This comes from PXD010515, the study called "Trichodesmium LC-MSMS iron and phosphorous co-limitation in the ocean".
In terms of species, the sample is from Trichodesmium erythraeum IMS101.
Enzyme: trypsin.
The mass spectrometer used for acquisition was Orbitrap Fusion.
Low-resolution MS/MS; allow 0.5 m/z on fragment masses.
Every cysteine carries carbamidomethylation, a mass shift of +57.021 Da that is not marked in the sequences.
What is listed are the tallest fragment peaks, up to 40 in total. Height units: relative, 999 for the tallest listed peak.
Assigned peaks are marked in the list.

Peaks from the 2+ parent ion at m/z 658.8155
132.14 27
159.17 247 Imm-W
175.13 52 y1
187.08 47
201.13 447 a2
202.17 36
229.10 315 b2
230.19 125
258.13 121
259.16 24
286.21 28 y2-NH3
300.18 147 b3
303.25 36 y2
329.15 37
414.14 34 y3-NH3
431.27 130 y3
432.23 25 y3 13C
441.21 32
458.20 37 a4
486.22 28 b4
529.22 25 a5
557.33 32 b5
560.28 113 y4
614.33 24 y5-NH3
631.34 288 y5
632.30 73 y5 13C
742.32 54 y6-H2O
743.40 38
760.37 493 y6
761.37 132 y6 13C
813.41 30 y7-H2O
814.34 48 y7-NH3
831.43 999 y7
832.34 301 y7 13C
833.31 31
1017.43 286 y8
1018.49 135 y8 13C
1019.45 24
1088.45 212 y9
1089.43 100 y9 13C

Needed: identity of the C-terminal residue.
Residue: arginine (R).

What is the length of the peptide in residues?
11 amino acid residues.

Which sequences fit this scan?
DIAWAEAEQQR
Certainty: high

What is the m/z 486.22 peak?
The signal at m/z 486.22 corresponds to b4, namely the first 4 residues (DIAW), charge 1+.